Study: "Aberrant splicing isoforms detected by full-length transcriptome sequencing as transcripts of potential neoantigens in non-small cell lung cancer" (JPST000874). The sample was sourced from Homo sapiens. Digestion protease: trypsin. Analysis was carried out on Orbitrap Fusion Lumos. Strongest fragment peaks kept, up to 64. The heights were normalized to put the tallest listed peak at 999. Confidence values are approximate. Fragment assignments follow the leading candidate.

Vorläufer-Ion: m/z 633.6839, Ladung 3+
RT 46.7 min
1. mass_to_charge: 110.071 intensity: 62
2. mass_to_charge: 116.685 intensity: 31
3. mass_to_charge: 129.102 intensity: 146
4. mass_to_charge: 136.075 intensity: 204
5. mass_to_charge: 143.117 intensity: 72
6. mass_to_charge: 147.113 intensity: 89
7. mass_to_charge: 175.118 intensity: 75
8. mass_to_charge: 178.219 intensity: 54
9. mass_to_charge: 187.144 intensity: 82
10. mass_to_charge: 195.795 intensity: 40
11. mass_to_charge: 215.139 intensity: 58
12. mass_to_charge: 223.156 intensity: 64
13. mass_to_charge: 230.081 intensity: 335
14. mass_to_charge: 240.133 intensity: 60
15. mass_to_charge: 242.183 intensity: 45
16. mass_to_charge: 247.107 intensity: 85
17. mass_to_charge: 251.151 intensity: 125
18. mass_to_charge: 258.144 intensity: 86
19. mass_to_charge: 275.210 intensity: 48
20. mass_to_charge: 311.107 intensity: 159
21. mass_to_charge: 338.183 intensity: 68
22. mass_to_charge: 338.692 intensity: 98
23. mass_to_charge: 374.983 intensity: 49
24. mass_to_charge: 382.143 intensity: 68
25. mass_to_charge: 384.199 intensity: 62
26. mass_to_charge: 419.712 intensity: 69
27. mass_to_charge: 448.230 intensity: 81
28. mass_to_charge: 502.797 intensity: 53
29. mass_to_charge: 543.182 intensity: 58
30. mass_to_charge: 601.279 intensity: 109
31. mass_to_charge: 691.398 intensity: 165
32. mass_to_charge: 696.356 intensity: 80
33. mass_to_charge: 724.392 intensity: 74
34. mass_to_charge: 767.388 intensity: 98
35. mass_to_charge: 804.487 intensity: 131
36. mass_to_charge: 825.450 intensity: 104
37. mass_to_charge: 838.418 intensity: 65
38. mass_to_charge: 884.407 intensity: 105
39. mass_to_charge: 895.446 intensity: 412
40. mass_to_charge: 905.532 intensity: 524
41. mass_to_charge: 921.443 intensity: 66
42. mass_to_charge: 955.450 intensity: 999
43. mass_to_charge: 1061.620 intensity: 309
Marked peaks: [(147.113, "y1 +K"), (275.210, "y2 +K"), (691.398, "y6"), (804.487, "y7 +I"), (905.532, "y8 +T"), (502.797, "y9^2+ +V"), (1061.620, "y10 +G"), (251.151, "b2 +HI"), (696.356, "b6"), (767.388, "b7 +A"), (384.199, "b7^2+"), (838.418, "b8 +A"), (419.712, "b8^2+"), (895.446, "b9 +G"), (448.230, "b9^2+"), (129.102, "y1-18"), (223.156, "a2"), (187.144, "int(TI-28)"), (215.139, "int(TI)"), (240.133, "int(EK-18)"), (258.144, "int(EK)"), (110.071, "Imm-H")]
Sequence: HIVVSC(cam)AAGVTISSIEKK, 0.99
PTMs: carbamidomethylation on C6 | Chemical formula: C82H143N23O26S